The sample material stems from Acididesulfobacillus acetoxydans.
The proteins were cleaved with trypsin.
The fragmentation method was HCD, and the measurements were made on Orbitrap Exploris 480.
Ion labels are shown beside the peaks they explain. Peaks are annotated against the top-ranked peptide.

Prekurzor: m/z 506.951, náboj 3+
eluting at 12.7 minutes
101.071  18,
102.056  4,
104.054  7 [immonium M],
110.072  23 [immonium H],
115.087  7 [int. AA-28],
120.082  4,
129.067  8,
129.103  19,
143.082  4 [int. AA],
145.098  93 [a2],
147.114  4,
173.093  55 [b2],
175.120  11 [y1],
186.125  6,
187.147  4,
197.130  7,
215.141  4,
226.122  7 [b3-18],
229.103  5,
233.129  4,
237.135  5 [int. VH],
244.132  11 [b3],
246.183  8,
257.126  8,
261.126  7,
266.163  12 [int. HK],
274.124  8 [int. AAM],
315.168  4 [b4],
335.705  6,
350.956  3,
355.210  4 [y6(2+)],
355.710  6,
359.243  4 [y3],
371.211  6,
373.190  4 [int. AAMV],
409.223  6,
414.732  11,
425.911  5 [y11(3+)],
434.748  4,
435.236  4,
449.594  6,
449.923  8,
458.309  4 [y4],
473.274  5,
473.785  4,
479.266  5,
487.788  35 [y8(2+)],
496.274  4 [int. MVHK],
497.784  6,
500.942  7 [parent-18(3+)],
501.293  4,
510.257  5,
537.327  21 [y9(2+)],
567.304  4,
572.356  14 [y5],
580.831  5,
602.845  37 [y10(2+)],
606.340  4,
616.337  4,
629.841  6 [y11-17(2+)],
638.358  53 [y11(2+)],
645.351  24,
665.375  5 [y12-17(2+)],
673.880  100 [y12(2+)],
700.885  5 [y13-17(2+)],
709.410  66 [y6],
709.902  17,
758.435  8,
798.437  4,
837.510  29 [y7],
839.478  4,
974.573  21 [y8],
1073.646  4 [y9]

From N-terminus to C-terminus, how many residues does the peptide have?
Number of residues: 14.

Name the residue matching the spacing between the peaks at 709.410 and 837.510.
A difference of 128.100 is observed; it matches lysine (K), residue mass 128.095.

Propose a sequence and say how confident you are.
TAAAMVHKHNVIAR
Match confidence: secure